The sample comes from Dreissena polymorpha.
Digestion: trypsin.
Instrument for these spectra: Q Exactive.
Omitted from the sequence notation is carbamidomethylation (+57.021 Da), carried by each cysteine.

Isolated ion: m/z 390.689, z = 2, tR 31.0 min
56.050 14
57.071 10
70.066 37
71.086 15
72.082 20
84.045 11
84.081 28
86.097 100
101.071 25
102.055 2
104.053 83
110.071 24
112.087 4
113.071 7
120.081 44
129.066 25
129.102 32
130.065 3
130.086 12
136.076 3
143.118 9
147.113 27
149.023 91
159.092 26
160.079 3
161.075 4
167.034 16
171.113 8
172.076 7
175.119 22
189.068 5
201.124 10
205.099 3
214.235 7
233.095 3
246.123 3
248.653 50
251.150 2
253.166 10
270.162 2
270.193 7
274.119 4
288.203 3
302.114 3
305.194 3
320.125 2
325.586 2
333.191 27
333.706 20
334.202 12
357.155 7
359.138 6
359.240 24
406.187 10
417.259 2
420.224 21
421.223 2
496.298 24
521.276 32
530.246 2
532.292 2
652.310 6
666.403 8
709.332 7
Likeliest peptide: AGMTSWK
Confidence: 0.99
Modified residues: none; Molecular formula: C34H53N9O10S; Matched intensity: 34%; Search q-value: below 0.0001; Measured neutral mass: 779.363 Da; Stretches of unproven order: none
Peak labels: immonium K-NH3 = 84.081; a2 = 101.071; immonium M = 104.053; b2 = 129.066; y1-H2O = 129.102; y1-NH3 = 130.086; y1 = 147.113; immonium W = 159.092; int(MTS-H2O) = 302.114; int(MTS) = 320.125; y2 = 333.191; y3 = 420.224; y4 = 521.276; y5 = 652.310; y6 = 709.332